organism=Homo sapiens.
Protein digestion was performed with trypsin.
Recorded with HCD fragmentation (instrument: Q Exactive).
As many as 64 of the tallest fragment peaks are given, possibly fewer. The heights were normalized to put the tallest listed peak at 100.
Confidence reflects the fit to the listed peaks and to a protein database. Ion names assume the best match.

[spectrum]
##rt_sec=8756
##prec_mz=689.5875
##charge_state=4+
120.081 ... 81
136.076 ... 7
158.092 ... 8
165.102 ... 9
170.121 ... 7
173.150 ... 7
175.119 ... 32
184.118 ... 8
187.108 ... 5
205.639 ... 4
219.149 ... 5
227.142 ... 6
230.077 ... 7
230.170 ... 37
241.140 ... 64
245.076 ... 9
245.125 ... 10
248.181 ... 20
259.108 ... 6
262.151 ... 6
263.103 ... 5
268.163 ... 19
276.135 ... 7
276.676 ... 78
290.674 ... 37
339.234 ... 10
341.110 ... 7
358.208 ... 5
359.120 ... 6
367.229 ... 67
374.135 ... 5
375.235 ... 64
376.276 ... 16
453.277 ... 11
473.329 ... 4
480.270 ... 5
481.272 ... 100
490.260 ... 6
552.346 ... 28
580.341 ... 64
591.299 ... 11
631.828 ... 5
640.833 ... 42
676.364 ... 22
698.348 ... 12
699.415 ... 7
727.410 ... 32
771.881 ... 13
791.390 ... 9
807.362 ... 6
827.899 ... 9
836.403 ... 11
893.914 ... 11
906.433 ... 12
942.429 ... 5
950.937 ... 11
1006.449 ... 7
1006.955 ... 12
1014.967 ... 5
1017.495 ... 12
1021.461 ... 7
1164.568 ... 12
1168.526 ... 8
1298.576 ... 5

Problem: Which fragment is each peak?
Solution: 175.119 -> y1, 262.151 -> y2, 375.235 -> y3, 490.260 -> y4, 676.364 -> y6, 791.390 -> y7, 591.299 -> y10²⁺, 640.833 -> y11²⁺, 698.348 -> y12²⁺, 771.881 -> y13²⁺, 836.403 -> y14²⁺, 893.914 -> y15²⁺, 950.937 -> y16²⁺, 1014.967 -> y17²⁺, 367.229 -> b1, 184.118 -> b1²⁺, 481.272 -> b2, 241.140 -> b2²⁺, 580.341 -> b3, 290.674 -> b3²⁺, 727.410 -> b4, 158.092 -> y1-NH3, 245.125 -> y2-NH3, 358.208 -> y3-NH3, 1017.495 -> y9-NH3, 1164.568 -> y10-NH3, 631.828 -> y11-H2O²⁺, 942.429 -> y16-NH3²⁺, 1006.449 -> y17-NH3²⁺, 339.234 -> a1, 453.277 -> a2, 552.346 -> a3, 699.415 -> a4, 187.108 -> int(SV), 230.077 -> int(ND), 245.076 -> int(DE), 263.103 -> int(FD), 276.135 -> int(FQ), 341.110 -> int(NDE-H2O), 359.120 -> int(NDE), 120.081 -> immonium F, 230.170 -> tag ion, 1006.955 -> y17-NH3²⁺+i

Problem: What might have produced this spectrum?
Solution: [TMT6plex]-HNVFQNDEFDVFSRDSVDLSR 0.99